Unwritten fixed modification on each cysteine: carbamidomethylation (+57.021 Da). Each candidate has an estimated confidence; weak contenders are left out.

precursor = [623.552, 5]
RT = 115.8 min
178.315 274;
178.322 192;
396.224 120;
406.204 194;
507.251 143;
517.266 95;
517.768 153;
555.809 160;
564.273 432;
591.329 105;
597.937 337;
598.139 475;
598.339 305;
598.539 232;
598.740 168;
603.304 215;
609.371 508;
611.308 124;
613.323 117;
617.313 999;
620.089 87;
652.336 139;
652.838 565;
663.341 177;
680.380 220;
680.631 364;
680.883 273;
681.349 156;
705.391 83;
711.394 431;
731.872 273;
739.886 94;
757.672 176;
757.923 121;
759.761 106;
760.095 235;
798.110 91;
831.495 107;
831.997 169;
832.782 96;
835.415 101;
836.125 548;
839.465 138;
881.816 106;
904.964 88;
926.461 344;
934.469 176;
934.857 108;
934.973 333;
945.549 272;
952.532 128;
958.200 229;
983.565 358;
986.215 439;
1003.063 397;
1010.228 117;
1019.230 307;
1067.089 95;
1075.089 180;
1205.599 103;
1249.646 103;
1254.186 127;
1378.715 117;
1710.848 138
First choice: AGPAVPVNFLRPIIQADLDSGKHTQIVTR, probability 90%
Formula: C139H229N41O40
Theoretical neutral mass: 3112.7146 Da
Intensity explained: 42%
Cleavages seen: 14 of 28
Observed mass: 3112.724 Da
Annotation: b5 396.224, z10++ 555.809, y27^5 597.937, y27^5 13C 598.139, y27^5 13C2 598.339, y27^5 13C3 598.539, c7 609.371, z11++ 613.323, z19+++ 711.394, c22+++ 759.761, c22+++ 13C 760.095, z21+++ 798.110, c16++ 831.495, c16++ 13C 831.997, z22+++ 836.125, c25+++ 881.816, c18++ 945.549, c27+++ 952.532, z26+++ 958.200, c10 983.565, c28+++ 986.215, c19++ 1003.063, c21++ 1075.089

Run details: Recorded for this sample: organism: Homo sapiens; method: Orbitrap Fusion Lumos, trypsin digest, EThcD. Peptides were generated by digestion with trypsin. Fragmented by EThcD.